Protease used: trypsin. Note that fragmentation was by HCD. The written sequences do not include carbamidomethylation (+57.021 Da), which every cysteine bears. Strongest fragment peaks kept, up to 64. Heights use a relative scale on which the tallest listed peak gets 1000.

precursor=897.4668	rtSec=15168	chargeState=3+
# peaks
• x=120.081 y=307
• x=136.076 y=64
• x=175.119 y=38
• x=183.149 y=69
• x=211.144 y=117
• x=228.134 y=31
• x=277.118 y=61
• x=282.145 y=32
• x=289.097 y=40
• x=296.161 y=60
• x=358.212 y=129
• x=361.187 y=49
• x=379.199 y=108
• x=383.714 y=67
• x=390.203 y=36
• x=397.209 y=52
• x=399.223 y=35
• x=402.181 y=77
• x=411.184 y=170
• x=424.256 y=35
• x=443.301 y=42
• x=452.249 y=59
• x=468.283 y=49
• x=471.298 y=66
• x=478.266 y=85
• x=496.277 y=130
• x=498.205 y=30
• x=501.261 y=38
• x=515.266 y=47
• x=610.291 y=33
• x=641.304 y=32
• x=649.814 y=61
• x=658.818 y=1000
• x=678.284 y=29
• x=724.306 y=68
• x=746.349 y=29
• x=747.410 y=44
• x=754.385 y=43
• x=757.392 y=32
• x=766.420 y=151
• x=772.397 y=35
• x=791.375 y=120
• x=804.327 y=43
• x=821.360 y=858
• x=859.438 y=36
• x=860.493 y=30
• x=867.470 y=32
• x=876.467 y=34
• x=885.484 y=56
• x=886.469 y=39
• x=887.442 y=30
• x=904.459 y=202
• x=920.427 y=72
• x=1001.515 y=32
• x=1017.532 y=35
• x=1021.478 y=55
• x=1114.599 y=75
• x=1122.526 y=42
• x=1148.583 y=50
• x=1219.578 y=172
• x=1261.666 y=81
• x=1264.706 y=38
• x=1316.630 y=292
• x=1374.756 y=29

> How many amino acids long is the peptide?
22 amino acid residues.

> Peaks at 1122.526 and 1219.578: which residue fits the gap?
Observed difference: 97.052. Matching residue: proline (P). Residue mass: 97.053.

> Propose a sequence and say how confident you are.
FELCQLLPLFLPPTTVPPECYR
Est. probability: 0.99
Other candidates: none

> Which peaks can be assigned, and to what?
y11^2+ 658.818; y6 821.360; F immonium 120.081; y11 1316.630; b7 904.459; y10 1219.578; y6^2+ 411.184; internal PPTTV 496.277; internal PLF 358.212; b6 791.375; internal LP 211.144; b10 1261.666; y6-18^2+ 402.181; b9 1114.599; y7 920.427; internal LP-28 183.149; y5 724.306; internal LPLF 471.298; Y immonium 136.076; b2 277.118; y11-18^2+ 649.814; internal PPT 296.161; y8 1021.478; internal PPTT 397.209; internal LCQL 515.266; y6-17 804.327; y9 1122.526; internal CQ 289.097; y1 175.119; b3 390.203; internal PTTV 399.223; a7 876.467; y10^2+ 610.291; b8 1001.515; b7-17 887.442; b11 1374.756; b5 678.284

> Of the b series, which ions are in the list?
b2, b3, b5, b6, b7, b8, b9, b10 and b11.

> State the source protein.
Neurochondrin (NCDN, Q9UBB6), residues 238 to 259.

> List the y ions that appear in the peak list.
y1, y5, y6, y7, y8, y9, y10 and y11.